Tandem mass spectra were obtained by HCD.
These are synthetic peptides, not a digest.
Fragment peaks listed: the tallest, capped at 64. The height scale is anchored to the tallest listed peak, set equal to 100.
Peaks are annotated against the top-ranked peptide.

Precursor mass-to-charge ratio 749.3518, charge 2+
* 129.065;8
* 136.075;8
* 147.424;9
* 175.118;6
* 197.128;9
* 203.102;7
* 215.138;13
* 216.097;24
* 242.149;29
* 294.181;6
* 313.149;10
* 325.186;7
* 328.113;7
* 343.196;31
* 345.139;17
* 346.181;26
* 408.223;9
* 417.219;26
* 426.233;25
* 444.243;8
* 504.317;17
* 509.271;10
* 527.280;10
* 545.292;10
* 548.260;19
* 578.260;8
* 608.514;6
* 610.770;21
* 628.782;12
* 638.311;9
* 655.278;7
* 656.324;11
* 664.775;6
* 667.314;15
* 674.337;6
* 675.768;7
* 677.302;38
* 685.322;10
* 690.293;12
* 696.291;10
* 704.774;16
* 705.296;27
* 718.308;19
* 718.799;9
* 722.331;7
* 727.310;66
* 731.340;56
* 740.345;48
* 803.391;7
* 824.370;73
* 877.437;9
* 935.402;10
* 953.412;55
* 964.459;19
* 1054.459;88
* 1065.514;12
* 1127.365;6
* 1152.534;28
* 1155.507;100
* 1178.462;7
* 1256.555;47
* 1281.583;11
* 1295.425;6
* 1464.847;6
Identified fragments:
| m/z | ion |
|---|---|
| 175.118 | y1 +R |
| 346.181 | y3 +GN |
| 417.219 | y4 +A |
| 548.260 | y5 +M |
| 677.302 | y6 +E |
| 824.370 | y7 +F |
| 953.412 | y8 +E |
| 1054.459 | y9 +T |
| 1155.507 | y10 +T |
| 578.260 | y10^2 |
| 1256.555 | y11 +T |
| 628.782 | y11^2 |
| 685.322 | y12^2 +L |
| 129.065 | b2 +GA |
| 242.149 | b3 +L |
| 343.196 | b4 +T |
| 444.243 | b5 +T |
| 545.292 | b6 +T |
| 674.337 | b7 +E |
| 935.402 | y8-H2O |
| 325.186 | b4-H2O |
| 426.233 | b5-H2O |
| 527.280 | b6-H2O |
| 656.324 | b7-H2O |
| 803.391 | b8-H2O |
| 740.345 | precursor-H2O^2 |
| 197.128 | LT-H2O internal |
| 203.102 | TT internal |
| 215.138 | LT internal |
Proposed peptide: GALTTTEFEMAGNR (confidence 0.99)
Modified residues: none; Calculated monoisotopic mass: 1496.6929 Da; Mass error: -2.6 ppm; Share of listed intensity explained: 59%; Cleavages seen: 11 of 13; Residues the ladder does not order: G1-A2, G12-N13